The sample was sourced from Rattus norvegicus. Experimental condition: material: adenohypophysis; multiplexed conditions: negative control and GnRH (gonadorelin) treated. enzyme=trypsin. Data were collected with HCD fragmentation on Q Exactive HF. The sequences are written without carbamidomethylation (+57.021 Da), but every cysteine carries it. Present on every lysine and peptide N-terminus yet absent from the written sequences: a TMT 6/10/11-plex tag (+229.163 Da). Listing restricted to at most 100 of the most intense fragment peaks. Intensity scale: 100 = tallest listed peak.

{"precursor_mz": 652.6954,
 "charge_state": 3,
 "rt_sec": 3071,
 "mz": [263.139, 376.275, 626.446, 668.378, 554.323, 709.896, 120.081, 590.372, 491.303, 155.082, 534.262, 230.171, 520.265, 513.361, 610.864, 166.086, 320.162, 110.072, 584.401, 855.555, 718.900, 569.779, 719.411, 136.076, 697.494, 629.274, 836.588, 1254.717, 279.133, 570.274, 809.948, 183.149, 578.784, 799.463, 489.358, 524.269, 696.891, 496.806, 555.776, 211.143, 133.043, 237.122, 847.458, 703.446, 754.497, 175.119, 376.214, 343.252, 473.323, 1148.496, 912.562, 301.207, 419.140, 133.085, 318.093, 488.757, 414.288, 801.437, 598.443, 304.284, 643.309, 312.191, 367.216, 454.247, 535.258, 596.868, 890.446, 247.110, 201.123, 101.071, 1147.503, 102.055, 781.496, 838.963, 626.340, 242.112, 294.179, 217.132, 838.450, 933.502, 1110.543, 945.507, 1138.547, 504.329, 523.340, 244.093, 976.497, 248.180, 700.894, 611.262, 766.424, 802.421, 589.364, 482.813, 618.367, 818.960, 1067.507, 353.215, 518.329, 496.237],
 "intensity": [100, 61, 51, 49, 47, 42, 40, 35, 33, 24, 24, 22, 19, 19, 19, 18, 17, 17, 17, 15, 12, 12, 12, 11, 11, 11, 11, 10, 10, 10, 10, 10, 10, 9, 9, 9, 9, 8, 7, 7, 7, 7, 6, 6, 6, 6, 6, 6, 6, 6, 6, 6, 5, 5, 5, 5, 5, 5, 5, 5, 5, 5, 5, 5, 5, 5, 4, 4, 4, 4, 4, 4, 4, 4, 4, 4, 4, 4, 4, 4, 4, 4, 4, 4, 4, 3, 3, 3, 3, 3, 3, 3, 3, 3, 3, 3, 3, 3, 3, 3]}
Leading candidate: ALVAIGTHDLDTLSGPF [near certain]
PTMs: only the fixed ones
Calculated monoisotopic mass: 1955.0567 Da
Intensity explained: 45%
Backbone bonds with an ion: 14 of 16
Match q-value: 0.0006
Termini: one end was not made by the enzyme
Order not shown by the fragments: I5-G6, L13-S14
Annotated peaks: {"imm H": 110.072, "imm F": 120.081, "internal GP": 155.082, "y1": 166.086, "internal LS": 201.123, "whole tag": 230.171, "internal SGP": 242.112, "y2": 263.139, "b1": 301.207, "y3": 320.162, "b2": 414.288, "b8++": 496.806, "b3": 513.361, "b9++": 554.323, "b4": 584.401, "b10++": 610.864, "b11++": 668.378, "b12-H2O++": 709.896, "b12++": 718.900, "b6": 754.497, "b14-H2O++": 809.948, "b14++": 818.960, "b15++": 847.458, "b7": 855.555}